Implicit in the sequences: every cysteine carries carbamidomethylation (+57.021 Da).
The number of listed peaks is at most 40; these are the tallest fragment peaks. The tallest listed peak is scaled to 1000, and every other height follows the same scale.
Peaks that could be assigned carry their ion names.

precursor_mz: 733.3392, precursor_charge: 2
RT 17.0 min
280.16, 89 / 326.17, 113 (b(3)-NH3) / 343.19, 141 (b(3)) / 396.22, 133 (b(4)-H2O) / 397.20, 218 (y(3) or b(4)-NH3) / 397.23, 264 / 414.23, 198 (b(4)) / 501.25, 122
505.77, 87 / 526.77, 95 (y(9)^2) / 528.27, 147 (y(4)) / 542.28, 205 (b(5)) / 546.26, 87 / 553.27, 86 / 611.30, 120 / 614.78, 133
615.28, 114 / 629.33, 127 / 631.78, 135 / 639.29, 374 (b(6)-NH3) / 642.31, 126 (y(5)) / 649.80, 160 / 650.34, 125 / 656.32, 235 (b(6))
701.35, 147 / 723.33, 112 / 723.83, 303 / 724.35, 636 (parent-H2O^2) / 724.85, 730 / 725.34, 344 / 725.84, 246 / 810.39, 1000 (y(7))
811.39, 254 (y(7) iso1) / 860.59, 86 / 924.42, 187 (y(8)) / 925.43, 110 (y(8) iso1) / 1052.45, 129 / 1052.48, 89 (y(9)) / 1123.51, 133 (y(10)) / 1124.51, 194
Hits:
1. QDVAQNPANMSKY (confident)
Chemical formula: C61H96N18O22S
Error: -2.0 ppm
Bond coverage: 6 of 12
Measured neutral mass: 1464.664 Da

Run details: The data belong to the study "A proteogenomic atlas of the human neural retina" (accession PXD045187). The sample was sourced from Homo sapiens. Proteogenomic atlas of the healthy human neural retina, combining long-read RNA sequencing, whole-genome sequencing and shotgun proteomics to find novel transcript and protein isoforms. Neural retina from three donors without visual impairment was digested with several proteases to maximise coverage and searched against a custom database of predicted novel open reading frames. Recorded for this sample: material: neural retina; clinical group: healthy (no visual impairment). Proteolytic enzyme: chymotrypsin. Mass spectrometer used: timsTOF Pro 2. Low-resolution MS/MS; allow 0.5 m/z on fragment masses.